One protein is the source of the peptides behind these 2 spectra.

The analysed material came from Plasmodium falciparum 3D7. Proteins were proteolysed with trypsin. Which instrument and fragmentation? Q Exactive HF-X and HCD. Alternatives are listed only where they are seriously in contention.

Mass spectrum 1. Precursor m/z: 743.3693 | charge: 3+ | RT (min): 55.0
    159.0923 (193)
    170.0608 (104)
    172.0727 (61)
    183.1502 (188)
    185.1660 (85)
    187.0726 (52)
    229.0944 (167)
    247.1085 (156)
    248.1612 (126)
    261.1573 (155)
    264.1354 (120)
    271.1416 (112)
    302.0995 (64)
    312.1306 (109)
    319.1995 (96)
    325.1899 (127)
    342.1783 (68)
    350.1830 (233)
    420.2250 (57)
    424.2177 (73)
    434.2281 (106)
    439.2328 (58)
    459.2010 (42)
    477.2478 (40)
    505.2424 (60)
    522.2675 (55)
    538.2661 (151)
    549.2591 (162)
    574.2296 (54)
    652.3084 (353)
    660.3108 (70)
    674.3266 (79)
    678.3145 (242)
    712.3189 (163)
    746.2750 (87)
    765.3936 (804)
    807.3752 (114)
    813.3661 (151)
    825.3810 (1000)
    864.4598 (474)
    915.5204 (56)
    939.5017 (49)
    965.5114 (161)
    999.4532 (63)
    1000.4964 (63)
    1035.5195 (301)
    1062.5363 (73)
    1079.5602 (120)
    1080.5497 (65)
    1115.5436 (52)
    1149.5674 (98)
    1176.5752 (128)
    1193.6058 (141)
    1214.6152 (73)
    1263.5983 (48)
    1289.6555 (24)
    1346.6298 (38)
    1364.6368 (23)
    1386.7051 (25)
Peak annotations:
229.0944: internal NN
261.1573: y2
325.1899: internal PIN
342.1783: internal INN
420.2250: b3
424.2177: y3
439.2328: internal PINN
505.2424: internal INNY
538.2661: y4
652.3084: y5
660.3108: b5-H2O
674.3266: b11-NH3^2
678.3145: b5
765.3936: y6
807.3752: b6-H2O
825.3810: b6
864.4598: y7
965.5114: y8
1035.5195: b8
1062.5363: y9-NH3
1079.5602: y9
1149.5674: b9
1176.5752: y10-NH3
1193.6058: y10
1263.5983: b10
1289.6555: y11-NH3
1346.6298: b11-H2O
1364.6368: b11
1386.7051: y12-NH3
Possible identities: {"KYQEEFPINNTVINNYNK": "near certain, 99%"}

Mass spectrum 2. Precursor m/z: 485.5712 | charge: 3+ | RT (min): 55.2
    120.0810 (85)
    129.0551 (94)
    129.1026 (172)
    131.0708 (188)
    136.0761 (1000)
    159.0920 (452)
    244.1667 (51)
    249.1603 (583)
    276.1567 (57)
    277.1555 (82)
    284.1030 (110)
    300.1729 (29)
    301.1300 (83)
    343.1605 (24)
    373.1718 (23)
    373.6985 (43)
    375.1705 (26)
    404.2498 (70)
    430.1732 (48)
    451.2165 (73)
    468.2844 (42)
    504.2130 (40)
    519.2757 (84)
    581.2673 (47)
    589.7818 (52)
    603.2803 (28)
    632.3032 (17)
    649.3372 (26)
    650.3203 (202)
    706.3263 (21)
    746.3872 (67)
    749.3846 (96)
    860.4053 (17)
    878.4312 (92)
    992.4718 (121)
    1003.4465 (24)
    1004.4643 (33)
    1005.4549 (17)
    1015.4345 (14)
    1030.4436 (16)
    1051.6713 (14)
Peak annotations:
129.1026: y1-H2O
136.0761: Y immonium
159.0920: W immonium
249.1603: a2
276.1567: y2
277.1555: b2
300.1729: internal IW
301.1300: internal WN
343.1605: internal NEV
373.1718: internal DKE
375.1705: internal MDK
404.2498: y3
430.1732: internal WNE
504.2130: internal MDKE
519.2757: y4
581.2673: b9-H2O^2
589.7818: y9^2
632.3032: y5-H2O
650.3203: y5
706.3263: b5
749.3846: y6
878.4312: y7
992.4718: y8
Possible identities: {"YIWNEVMDKEK": "near certain, 99%"}

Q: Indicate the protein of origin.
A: Lysine-rich membrane-associated PHISTb protein (PF3D7_0532400, Q8I3F0).

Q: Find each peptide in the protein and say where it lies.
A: YIWNEVMDKEK (185-195), KYQEEFPINNTVINNYNK (207-224).

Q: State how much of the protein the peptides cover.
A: 5% of the protein: 29 of 528 residues.